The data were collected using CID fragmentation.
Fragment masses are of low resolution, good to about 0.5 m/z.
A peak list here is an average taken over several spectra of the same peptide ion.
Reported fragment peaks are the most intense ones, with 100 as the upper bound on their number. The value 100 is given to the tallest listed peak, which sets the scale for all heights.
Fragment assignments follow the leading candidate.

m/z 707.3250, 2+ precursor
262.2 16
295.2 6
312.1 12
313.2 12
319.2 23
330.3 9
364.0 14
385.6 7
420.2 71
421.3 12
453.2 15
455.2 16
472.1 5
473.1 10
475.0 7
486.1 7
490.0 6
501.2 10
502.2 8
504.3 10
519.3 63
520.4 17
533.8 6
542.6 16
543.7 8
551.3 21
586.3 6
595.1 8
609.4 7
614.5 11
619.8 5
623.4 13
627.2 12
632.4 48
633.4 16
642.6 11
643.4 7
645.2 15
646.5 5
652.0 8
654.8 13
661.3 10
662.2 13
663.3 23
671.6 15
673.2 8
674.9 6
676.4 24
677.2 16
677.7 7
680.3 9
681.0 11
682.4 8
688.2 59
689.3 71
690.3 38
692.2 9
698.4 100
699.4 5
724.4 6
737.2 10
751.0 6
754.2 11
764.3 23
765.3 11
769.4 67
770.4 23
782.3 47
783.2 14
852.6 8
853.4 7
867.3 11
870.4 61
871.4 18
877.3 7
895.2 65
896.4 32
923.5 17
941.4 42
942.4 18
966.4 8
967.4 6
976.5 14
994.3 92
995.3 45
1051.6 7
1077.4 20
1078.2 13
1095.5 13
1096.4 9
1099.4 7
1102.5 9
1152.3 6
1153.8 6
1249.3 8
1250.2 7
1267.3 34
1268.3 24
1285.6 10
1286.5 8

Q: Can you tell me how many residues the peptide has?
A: It has 14 residues.

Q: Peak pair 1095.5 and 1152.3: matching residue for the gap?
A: Gap: 56.8 | Match: glycine (G) | Residue mass: 57.0

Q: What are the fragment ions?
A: y2 = 262.2; b4-H2O = 295.2; b4 = 313.2; y3 = 319.2; y4 = 420.2; y4 isotope = 421.3; b5-H2O = 455.2; b5 = 473.1; y5-H2O = 501.2; y5 = 519.3; y5 isotope = 520.4; y10++ = 551.3; y12++ = 623.4; b7-H2O = 627.2; y6 = 632.4; y6 isotope = 633.4; b7 = 645.2; y13++ = 652.0; p-H2O++ = 698.4; b8-H2O = 764.3; b8-H2O isotope = 765.3; y7 = 769.4; y7 isotope = 770.4; b8 = 782.3; b8 isotope = 783.2; y8 = 870.4; y8 isotope = 871.4; b9-H2O = 877.3; b9 = 895.2; y9-H2O = 923.5; y9 = 941.4; y9 isotope = 942.4; a10 = 966.4; b10-H2O = 976.5; b10 = 994.3; b10 isotope = 995.3; b11-H2O = 1077.4; b11 = 1095.5; b11 isotope = 1096.4; b12 = 1152.3; b13 = 1267.3; b13 isotope = 1268.3; y13-NH3 = 1285.6; y13-NH3 isotope = 1286.5

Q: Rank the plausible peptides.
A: Q(-17.03)GGSC(+57.02)ATHIVTGDK
Probability: 0.99
Other contenders: none close

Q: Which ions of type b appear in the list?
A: b4, b5, b7, b8, b9, b10, b11, b12 and b13.